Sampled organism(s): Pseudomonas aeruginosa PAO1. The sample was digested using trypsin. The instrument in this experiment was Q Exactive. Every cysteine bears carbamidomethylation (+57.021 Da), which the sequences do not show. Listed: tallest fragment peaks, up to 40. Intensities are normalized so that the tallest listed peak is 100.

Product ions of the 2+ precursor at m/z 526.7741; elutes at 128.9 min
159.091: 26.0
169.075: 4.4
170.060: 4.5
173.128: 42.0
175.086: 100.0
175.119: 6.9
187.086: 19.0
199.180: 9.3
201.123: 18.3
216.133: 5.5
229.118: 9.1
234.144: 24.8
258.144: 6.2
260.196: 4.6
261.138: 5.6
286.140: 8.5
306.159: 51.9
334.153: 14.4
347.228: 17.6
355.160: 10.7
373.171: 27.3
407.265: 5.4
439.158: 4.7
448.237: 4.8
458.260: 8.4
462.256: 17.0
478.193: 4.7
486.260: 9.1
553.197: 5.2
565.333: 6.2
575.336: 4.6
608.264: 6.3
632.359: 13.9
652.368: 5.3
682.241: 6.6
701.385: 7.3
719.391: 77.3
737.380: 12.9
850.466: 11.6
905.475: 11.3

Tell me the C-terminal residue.
It is lysine (K).

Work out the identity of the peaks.
| m/z | ion |
|---|---|
| 234.144 | y2 +SK |
| 347.228 | y3 +L |
| 462.256 | y4 +D |
| 575.336 | y5 +I |
| 632.359 | y6 +G |
| 719.391 | y7 +S |
| 905.475 | y8 +W |
| 334.153 | b2 +FW |
| 216.133 | y2-18 |
| 701.385 | y7-18 |
| 306.159 | a2 |
| 173.128 | internal LS-28 |
| 201.123 | internal LS |
| 229.118 | internal ID |
| 258.144 | internal SGI |
| 286.140 | internal GID |
| 373.171 | internal SGID |
| 159.091 | immonium W |

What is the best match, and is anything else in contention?
FWSGIDLSK, confident

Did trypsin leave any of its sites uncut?
Missed sites: 0.

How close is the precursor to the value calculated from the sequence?
The calculated m/z is 526.7742, so the error is -0.2 ppm.